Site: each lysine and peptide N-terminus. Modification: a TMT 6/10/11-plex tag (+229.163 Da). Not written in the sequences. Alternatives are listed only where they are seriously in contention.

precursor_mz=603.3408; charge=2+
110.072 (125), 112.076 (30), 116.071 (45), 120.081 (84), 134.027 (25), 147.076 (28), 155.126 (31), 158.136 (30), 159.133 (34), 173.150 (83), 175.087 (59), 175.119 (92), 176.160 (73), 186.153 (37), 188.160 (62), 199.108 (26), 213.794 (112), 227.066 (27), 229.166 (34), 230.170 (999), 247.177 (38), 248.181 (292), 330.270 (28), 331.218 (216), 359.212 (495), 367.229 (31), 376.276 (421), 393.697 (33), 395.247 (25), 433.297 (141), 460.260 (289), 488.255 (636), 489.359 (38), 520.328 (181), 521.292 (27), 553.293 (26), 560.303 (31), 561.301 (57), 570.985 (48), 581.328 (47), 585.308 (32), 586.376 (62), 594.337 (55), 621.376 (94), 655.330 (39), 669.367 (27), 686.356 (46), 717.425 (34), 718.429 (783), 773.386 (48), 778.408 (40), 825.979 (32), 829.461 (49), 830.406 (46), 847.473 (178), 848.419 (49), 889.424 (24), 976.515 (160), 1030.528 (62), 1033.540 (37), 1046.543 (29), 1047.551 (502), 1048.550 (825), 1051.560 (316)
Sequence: EEPTSGK
Chance of being right: 0.99
Lower-ranked matches: nothing close
Modified residues: only the fixed ones
Elemental formula: C46[13C]8H90N10[15N]2O18
Mass error: -2.9 ppm
Matched intensity: 54%
Backbone bonds with an ion: 6 of 6
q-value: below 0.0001
Order not fixed by the main ion series: none
Interpreted peaks:
- int PT, 199.108
- tag ion, 230.170
- a1, 331.218
- b1, 359.212
- y1, 376.276
- y2, 433.297
- a2, 460.260
- b2, 488.255
- y3, 520.328
- b3, 585.308
- parent-H2O++, 594.337
- y4, 621.376
- b4, 686.356
- y5, 718.429
- b5, 773.386
- y6-H2O, 829.461
- b6, 830.406
- y6, 847.473

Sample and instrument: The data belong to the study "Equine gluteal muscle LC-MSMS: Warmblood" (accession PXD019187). Sample source (organism): Equus caballus. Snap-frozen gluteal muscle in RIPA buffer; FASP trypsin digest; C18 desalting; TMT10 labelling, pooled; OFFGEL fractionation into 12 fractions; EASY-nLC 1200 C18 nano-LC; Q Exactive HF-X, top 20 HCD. Conditions of this sample: strain: Warmblood; material: gluteus medius muscle; mixed groups: myofibrillar myopathy and control horses in one TMT10 set; extract: RIPA buffer protein extract, tryptic peptides. Digestion protease: trypsin.